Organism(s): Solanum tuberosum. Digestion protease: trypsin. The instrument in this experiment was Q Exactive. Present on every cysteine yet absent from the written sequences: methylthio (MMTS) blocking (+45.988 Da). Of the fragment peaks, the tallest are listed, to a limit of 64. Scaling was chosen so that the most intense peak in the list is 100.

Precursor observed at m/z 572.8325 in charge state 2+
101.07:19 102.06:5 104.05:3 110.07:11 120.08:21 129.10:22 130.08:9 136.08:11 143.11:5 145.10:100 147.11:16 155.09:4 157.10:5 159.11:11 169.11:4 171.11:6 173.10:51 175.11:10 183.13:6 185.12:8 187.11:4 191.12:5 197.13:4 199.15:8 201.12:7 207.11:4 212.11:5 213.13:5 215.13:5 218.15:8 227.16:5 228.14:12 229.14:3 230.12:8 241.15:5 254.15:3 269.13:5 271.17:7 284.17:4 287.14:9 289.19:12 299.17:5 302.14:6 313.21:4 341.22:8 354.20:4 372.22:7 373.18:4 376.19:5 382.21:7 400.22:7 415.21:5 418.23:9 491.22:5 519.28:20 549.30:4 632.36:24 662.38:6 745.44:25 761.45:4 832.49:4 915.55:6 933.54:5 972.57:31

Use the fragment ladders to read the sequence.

Neutral mass 1143.650 Da (precursor m/z 572.8325, 2+).

Beginning at water plus a proton (19.018), read the y ions from the C-terminus:
y2 218.15: +199.13 = a gap that fits A + K (order open)
y3 289.19: +71.04 = A
y4 418.23: +129.04 = E
y5 519.28: +101.05 = T
y6 632.36: +113.08 = L/I
y7 745.44: +113.08 = L/I
y9 915.55: +170.11 = a gap that fits A + V, or G + L/I (order open)
y10 972.57: +57.02 = G
Delta (MH+ - last y): 172.09 = a gap that fits A + T (order open)

Stepping through the b ions from the N-terminus, beginning from a proton (1.007):
b 287.14: +286.13 = an unread stretch
b 400.22: +113.08 = L/I

Across the two ladders, b 287.14 to the complement of y 915.55: 57.02 = G

From these steps alone: {172.09}GGLLLTEA{199.13}. L is written for L/I.

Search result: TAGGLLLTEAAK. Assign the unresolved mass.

172.09 Da is TA, whose residues add up to 172.085.
199.13 Da is AK, whose residues add up to 199.132.
Peptide mass: 1143.650 Da (calculated).

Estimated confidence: 99%
Assigned peaks: [(145.10, "a2"), (212.11, "b3-H2O"), (218.15, "y2"), (228.14, "internal-GGL"), (287.14, "b4"), (289.19, "y3"), (302.14, "internal-TEA"), (341.22, "internal-GGLL"), (382.21, "b5-H2O"), (400.22, "b5"), (418.23, "y4"), (519.28, "y5"), (632.36, "y6"), (745.44, "y7"), (915.55, "y9"), (972.57, "y10")]